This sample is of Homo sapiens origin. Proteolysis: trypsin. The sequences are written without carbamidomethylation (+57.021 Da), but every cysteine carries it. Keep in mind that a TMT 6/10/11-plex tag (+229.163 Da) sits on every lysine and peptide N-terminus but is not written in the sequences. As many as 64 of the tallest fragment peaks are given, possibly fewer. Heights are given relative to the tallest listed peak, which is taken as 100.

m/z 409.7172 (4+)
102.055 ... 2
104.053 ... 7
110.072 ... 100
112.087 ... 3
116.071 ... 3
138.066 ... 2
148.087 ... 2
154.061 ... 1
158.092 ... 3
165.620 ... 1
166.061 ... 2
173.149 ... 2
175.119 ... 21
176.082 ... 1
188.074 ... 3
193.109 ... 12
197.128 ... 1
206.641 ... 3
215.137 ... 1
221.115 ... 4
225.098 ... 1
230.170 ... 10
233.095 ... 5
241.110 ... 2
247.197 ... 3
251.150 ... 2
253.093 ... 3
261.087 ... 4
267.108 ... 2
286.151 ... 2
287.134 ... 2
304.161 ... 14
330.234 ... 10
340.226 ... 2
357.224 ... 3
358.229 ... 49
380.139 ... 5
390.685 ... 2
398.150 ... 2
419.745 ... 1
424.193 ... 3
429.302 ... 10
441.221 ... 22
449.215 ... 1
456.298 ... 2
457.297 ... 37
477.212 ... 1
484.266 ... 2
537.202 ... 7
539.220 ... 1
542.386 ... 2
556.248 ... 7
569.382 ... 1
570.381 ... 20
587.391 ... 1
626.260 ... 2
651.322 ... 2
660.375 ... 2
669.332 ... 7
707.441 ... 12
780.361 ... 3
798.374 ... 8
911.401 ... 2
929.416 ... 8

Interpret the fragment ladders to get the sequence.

The neutral mass calculated from the precursor m/z 409.7172 and charge 4+ is 1634.840 Da.

With water plus a proton (19.018) as the starting point, the y ladder from the C-terminus reads:
y1 175.119: +156.101 = R
y2 304.161: +129.042 = E
y3 441.221: +137.060 = H
y4 556.248: +115.027 = D
y5 669.332: +113.084 = L/I
y6 798.374: +129.042 = E
y7 929.416: +131.042 = M
Remaining mass between the last y ion and MH+: 706.43 = an open gap

The b ladder begins at 1.007 (a proton) and is read from the N-terminus:
b1 358.229: +357.222 = Q with the terminal +229.16
b2 457.297: +99.068 = V
b3 570.381: +113.084 = L/I
b4 707.441: +137.060 = H

Record: peptide QVIHMELDHER, matched; mass 1634.840 Da, calculated. The ladders do not distinguish L from I.

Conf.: almost certain, 99%
Assigned peaks: 175.119 = y1 +R, 304.161 = y2 +E, 441.221 = y3 +H, 221.115 = y3^2, 556.248 = y4 +D, 669.332 = y5 +L, 798.374 = y6 +E, 929.416 = y7 +M, 358.229 = b1 +Q, 457.297 = b2 +V, 570.381 = b3 +I, 707.441 = b4 +H, 419.745 = b5^2 +M, 484.266 = b6^2 +E, 158.092 = y1-NH3, 286.151 = y2-H2O, 287.134 = y2-NH3, 424.193 = y3-NH3, 539.220 = y4-NH3, 651.322 = y5-H2O, 780.361 = y6-H2O, 390.685 = y6-H2O^2, 911.401 = y7-H2O, 330.234 = a1, 429.302 = a2, 542.386 = a3, 225.098 = int DH-CO, 251.150 = int IH, 253.093 = int DH, 267.108 = int HE, 380.139 = int HME-H2O, 398.150 = int HME, 102.055 = imm(E), 104.053 = imm(M), 110.072 = imm(H), 112.087 = imm(R-NH3), 230.170 = intact tag